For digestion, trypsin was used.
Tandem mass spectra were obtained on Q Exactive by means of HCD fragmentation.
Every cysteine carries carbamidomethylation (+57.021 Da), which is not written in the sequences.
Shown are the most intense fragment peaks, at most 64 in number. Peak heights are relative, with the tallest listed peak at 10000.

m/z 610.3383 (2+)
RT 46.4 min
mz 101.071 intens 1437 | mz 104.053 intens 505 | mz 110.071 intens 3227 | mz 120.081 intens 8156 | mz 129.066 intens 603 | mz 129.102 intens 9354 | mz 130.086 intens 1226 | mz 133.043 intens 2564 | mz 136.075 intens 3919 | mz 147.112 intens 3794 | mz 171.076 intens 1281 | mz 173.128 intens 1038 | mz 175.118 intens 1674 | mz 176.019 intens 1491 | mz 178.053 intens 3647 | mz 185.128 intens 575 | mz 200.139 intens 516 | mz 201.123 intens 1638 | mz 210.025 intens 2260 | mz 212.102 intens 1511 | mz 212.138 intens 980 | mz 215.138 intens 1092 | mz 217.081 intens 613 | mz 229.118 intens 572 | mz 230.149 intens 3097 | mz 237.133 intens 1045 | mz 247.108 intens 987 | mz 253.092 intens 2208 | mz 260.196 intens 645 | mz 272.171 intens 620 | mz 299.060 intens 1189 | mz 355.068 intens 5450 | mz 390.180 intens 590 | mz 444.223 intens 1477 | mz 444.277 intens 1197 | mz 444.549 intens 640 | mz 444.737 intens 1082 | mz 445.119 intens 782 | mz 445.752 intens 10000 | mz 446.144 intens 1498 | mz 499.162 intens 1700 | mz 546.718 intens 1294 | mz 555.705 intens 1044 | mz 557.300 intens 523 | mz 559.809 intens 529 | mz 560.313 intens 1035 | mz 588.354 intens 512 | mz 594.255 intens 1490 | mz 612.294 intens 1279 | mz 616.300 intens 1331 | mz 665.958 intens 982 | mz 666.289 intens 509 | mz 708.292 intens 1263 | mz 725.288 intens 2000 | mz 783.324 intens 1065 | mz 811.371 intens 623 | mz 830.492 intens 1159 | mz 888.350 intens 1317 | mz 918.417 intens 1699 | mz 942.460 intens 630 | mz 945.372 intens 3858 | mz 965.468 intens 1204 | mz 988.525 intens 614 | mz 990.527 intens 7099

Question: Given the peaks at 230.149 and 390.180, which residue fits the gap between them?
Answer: Spacing 160.031 -> cysteine (C) with carbamidomethylation, residue mass 160.031.

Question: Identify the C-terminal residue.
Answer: That is lysine (K).

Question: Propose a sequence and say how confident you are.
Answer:
  TKCELSQLLK (99%)

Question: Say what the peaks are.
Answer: 129.102 y1-H2O, 990.527 y8, 147.112 y1, 230.149 b2, 133.043 C(cam) immonium, 101.071 Q immonium, 130.086 y1-NH3, 830.492 y7, 212.138 b2-H2O, 260.196 y2, 942.460 b8-H2O, 390.180 b3, 559.809 y9^2+

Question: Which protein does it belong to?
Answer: Alpha-lactalbumin (LALBA, P00709), residues 23 to 32.

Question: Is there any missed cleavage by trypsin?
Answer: 1 found, after K2.

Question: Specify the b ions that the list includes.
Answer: b2 and b3.